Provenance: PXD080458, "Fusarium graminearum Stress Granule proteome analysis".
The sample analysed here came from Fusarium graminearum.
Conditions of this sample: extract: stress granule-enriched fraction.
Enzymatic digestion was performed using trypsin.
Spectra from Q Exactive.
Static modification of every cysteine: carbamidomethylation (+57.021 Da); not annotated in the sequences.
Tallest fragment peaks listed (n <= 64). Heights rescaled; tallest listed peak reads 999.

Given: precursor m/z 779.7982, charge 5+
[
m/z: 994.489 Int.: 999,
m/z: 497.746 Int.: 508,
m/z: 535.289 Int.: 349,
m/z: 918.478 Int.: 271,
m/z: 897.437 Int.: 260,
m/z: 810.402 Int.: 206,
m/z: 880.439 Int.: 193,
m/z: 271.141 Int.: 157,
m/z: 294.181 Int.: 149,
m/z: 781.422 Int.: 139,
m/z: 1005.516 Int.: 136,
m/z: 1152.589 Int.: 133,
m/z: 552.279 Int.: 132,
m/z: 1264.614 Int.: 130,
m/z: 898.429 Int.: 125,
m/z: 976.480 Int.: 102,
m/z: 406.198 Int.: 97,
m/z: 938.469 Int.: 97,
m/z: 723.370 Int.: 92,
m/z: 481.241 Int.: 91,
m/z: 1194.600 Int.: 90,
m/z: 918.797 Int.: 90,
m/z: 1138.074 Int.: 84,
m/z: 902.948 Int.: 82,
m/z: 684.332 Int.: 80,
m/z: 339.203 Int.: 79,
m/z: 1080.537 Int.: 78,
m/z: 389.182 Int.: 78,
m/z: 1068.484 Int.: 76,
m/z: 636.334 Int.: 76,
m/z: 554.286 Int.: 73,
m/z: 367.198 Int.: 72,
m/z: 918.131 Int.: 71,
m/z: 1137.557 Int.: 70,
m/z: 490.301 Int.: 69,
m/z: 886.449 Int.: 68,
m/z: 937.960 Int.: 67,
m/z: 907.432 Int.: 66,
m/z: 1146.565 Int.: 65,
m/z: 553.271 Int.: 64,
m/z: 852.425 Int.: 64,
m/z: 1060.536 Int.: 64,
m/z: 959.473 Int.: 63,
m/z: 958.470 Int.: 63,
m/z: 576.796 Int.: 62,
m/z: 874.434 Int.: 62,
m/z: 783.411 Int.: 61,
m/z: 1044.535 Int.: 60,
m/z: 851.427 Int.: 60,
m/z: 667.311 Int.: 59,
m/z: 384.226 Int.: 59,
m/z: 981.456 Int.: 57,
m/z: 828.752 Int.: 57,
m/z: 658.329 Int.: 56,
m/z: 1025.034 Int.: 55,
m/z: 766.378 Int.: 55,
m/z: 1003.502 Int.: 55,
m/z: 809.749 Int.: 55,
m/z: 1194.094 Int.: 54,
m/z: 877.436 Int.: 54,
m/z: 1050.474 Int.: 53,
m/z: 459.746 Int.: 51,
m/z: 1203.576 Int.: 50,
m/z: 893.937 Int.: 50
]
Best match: QAALNADVAATALDNAHAIAFHSGLGSSILPSSSTPYQK [90%]
PTMs: none; Theoretical neutral mass: 3893.9548 Da; Mass error: -0.0 ppm; Measured neutral mass: 3893.955 Da; Order not fixed by the main ion series: Q1-A3, N5-D7, A9-I29, P36-K39
Fragment matches: 271.141 is b3 | 367.198 is b4-NH3 | 384.226 is b4 | 389.182 is PYQ internal | 481.241 is b5-NH3 | 497.746 is y9++ | 535.289 is y4 | 552.279 is b6-NH3 | 554.286 is y10++ | 636.334 is y5 | 667.311 is b7-NH3 | 684.332 is b7 | 723.370 is y6 | 766.378 is b8-NH3 | 783.411 is b8 | 810.402 is y7 | 897.437 is y8 | 976.480 is y9-H2O | 994.489 is y9 | 1080.537 is b12-NH3